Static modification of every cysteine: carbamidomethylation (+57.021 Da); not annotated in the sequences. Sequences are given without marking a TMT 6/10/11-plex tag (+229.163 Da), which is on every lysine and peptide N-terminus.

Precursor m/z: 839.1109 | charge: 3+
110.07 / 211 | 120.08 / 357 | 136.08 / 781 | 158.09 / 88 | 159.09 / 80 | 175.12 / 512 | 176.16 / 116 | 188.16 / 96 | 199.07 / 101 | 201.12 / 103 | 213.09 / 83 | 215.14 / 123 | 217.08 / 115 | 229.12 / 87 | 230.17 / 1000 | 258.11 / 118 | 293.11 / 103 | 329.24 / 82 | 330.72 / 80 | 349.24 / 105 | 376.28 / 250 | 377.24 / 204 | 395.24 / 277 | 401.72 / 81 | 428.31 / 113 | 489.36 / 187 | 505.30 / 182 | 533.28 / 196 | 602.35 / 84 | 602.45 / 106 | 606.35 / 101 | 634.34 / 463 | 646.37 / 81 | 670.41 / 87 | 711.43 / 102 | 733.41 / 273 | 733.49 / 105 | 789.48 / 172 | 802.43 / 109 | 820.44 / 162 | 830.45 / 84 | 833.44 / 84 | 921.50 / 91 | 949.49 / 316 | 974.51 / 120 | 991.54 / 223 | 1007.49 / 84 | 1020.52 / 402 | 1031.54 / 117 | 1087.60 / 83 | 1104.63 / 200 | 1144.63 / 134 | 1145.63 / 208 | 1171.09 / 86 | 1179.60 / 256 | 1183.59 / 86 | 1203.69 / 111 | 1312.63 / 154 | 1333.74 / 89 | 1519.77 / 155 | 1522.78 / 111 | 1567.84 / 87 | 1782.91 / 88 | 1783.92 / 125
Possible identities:
1) FQEVSEAYEVLSDEQKR, probability 99%
Modified residues: only the fixed ones; Chemical formula: C105[13C]8H177N25[15N]2O37; Monoisotopic mass: 2514.3008 Da; Mass error: +4.0 ppm; Explained intensity: 69%; Backbone bonds with an ion: 14 of 16; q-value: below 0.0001; Precursor neutral mass: 2514.311 Da
Ion assignments: [(120.08, "F immonium"), (136.08, "Y immonium"), (158.09, "y1-NH3"), (175.12, "y1"), (199.07, "SE-H2O internal"), (201.12, "LS internal"), (217.08, "SE internal"), (229.12, "EV internal"), (230.17, "tag ion"), (258.11, "QE internal"), (293.11, "YE internal"), (330.72, "y3^2+"), (349.24, "a1"), (377.24, "b1"), (395.24, "y4^2+"), (505.30, "b2"), (602.35, "y8^2+"), (606.35, "a3"), (634.34, "b3"), (733.41, "b4"), (789.48, "y4"), (802.43, "b5-H2O"), (820.44, "b5"), (833.44, "parent-NH3^3+"), (921.50, "a6"), (949.49, "b6"), (974.51, "y6-NH3"), (991.54, "y6"), (1020.52, "b7"), (1087.60, "y7-NH3"), (1104.63, "y7"), (1183.59, "b8"), (1203.69, "y8"), (1312.63, "b9"), (1782.91, "y13"), (1783.92, "y13 isotope")]

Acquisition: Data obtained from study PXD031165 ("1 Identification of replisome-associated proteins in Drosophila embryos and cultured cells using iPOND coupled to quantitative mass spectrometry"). The sample comes from Drosophila melanogaster. Sample details: extract: iPOND streptavidin pull-down of EdU-labelled nascent chromatin; multiplexed conditions: EdU pulse and thymidine chase replicates. Proteins were subjected to digestion with trypsin. Fragment ions were generated by HCD.